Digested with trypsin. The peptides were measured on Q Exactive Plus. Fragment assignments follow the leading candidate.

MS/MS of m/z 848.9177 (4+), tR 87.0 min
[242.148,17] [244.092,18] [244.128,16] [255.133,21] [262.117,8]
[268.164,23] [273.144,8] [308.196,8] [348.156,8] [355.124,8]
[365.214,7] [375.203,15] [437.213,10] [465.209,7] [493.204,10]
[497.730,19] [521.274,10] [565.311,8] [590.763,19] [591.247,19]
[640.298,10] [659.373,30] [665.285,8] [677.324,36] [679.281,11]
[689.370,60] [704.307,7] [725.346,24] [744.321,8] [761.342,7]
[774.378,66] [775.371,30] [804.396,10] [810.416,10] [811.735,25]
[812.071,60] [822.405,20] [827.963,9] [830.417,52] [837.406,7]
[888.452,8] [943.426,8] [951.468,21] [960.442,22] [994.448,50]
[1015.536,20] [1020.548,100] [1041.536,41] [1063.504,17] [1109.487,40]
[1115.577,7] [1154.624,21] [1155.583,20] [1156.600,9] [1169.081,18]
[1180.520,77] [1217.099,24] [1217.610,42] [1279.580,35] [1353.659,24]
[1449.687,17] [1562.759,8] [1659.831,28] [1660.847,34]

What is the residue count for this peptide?
31 residues long.

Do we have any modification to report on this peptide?
No, none.

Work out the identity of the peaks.
437.213 → y3+ +FDR
565.311 → y4+ +K
822.405 → y6+ +QE
994.448 → y8+ +GD
497.730 → y8++
1109.487 → y9+ +D
1180.520 → y10+ +A
590.763 → y10++
1279.580 → y11+ +V
640.298 → y11++
1449.687 → y13+ +GL
725.346 → y13++
1562.759 → y14+ +L
1659.831 → y15+ +P
830.417 → y15++
1063.504 → y19++
1217.099 → y22++ +PPL
811.735 → y22+++
348.156 → b3+ +AFE
591.247 → b5+ +NE
761.342 → b7+ +LG
960.442 → b9+ +AQ
677.324 → y5-NH3+
804.396 → y6-H2O+
744.321 → b7-NH3+
943.426 → b9-NH3+
242.148 → internal LGA
244.092 → internal EN
268.164 → internal PLG
308.196 → internal PPL
365.214 → internal PPLG
812.071 → y22+++ 13C
1217.610 → y22++ 13C
1660.847 → y15+ 13C

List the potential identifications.
AFENELGAQPPLGFFDPLGLVADGDQEKFDR [confident, 99%]

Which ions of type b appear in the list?
b3, b5, b7 and b9.

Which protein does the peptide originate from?
Fucoxanthin-chlorophyll a-c binding protein E, chloroplastic (FCPE, Q41093), residues 32 to 62; number of other genes with the same peptide: 2.